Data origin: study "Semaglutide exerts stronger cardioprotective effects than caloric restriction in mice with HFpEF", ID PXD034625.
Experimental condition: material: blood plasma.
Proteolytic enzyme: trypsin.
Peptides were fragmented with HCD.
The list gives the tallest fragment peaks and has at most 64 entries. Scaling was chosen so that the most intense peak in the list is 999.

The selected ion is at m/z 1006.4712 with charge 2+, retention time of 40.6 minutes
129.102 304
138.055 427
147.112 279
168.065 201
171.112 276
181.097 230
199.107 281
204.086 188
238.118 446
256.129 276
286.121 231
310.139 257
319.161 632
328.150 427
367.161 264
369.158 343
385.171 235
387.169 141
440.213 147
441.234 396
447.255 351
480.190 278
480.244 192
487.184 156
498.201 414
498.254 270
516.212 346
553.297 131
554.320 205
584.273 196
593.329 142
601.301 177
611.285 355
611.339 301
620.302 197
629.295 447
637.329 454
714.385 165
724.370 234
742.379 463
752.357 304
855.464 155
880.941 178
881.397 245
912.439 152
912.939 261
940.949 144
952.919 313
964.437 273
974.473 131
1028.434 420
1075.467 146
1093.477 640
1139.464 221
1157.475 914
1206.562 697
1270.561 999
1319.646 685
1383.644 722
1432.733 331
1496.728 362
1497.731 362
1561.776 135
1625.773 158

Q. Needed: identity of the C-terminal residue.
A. Lysine [K].

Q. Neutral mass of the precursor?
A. Evaluating 2 × (m/z − 1.00728) gives 2010.928 Da.

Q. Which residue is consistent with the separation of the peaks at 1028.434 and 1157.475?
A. The match is glutamate (E): gap 129.041, residue mass 129.043.

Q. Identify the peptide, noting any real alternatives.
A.
#1 MGPTELLIEM[Oxidation]EDW[Trp->Kynurenin]KGDK [0.90]

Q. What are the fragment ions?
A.
147.112,y1+
319.161,y3+
447.255,y4+
637.329,y5+
752.357,y6+
881.397,y7+
1028.434,y8+
1157.475,y9+
1270.561,y10+
1383.644,y11+
1496.728,y12+
1625.773,y13+
912.439,y15++
940.949,y16++
286.121,b3+
387.169,b4+
516.212,b5+
629.295,b6+
742.379,b7+
855.464,b8+
129.102,y1-H2O+
620.302,y5-NH3+
964.437,y8-CH4SO+
1093.477,y9-CH4SO+
1139.464,y9-H2O+
1206.562,y10-CH4SO+
1319.646,y11-CH4SO+
1432.733,y12-CH4SO+
1561.776,y13-CH4SO+
369.158,b4-H2O+
498.201,b5-H2O+
611.285,b6-H2O+
724.370,b7-H2O+
601.301,a6+
714.385,a7+
974.473,precursor-CH4SO++
171.112,int PT-CO
181.097,int PT-H2O
199.107,int PT
238.118,int GPT-H2O
256.129,int GPT
310.139,int PTE-H2O
328.150,int PTE
385.171,int GPTE
441.234,int PTEL
554.320,int PTELL
912.939,y15++ isotope
1497.731,y12+ isotope

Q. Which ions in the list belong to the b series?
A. b3, b4, b5, b6, b7 and b8.

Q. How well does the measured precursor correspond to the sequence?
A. From the calculated m/z, 1006.4712, an error of 0.0 ppm follows.

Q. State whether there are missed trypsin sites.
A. 1, on the C-terminal side of K14.

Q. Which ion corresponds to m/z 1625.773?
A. Ion y13+ is the peak at m/z 1625.773: the last 13 residues (ELLIEMEDWKGDK), charge 1+.